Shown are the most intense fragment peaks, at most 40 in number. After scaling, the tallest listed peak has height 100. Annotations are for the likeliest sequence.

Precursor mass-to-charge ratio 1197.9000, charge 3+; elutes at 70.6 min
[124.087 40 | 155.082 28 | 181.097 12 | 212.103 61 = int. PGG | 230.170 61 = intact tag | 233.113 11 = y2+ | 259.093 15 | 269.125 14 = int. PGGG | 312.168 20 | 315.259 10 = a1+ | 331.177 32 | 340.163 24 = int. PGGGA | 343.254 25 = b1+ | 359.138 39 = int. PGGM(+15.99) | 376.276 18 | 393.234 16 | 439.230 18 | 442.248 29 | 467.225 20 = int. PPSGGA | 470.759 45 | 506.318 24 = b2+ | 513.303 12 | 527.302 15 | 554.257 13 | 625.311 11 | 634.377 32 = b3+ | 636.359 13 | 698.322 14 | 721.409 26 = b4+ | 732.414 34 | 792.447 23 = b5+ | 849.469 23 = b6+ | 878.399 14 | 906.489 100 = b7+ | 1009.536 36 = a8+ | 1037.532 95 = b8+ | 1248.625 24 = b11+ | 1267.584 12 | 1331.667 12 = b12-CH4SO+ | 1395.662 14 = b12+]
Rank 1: (+229.16)-LYQSAGGMPGGM(+15.99)PGGFPGGGAPPSGGASSGPTIEEVD
Match confidence: probable, 90%
Elemental formula: C151[13C]4H236N39[15N]O54S2; Monoisotopic mass: 3590.6497 Da; Precursor error: +7.9 ppm; Matched intensity: 62%; Protein's organism: Mus musculus; Order not shown by the fragments: P9-G11, P13-E35, V36-D37

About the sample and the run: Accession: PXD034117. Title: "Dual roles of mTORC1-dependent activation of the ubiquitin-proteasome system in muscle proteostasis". The biological source of the sample is Mus musculus. The sample: material: skeletal muscle. Protease: trypsin. The peptides were measured on Q Exactive HF.